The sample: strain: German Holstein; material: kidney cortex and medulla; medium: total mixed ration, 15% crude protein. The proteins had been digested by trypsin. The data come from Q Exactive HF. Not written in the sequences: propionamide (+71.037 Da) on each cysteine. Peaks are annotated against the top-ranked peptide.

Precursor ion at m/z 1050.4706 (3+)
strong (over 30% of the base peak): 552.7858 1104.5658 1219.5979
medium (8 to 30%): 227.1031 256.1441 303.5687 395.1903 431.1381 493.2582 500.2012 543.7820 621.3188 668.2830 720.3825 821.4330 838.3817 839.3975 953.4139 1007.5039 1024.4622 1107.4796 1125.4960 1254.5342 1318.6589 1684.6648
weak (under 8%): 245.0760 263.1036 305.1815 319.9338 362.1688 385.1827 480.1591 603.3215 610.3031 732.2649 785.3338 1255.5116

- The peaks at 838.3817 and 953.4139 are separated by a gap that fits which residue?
  The difference is 115.0322, which corresponds to aspartate (D), residue mass 115.0269.

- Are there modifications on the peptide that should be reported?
  The answer is no.

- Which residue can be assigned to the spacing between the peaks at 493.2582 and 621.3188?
  Gap 128.0606: glutamine (Q), residue mass 128.0586.

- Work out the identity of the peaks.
  305.18  y(3) +SAK
493.26  y(5) +TS
621.32  y(6) +Q
720.38  y(7) +V
821.43  y(8) +T
1007.50  y(9) +W
1104.57  y(10) +P
552.79  y(10) 2+
1219.60  y(11) +D
610.30  y(11) 2+
1318.66  y(12) +V
395.19  b(4)
668.28  b(7) +SGE
838.38  b(9) +GL
953.41  b(10) +D
1024.46  b(11) +A
1125.50  b(12) +T
1254.53  b(13) +E
1684.66  b(17)
543.78  y(10)-H2O 2+
1107.48  b(12)-H2O
227.10  internal-PE
245.08  internal-DE
263.10  internal-DF
362.17  internal-DFV
385.18  internal-PWT
431.14  internal-ADED

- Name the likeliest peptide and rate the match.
  PAPESGEGLDATEADEDFVDPWTVQTSSAK (very high, 99%)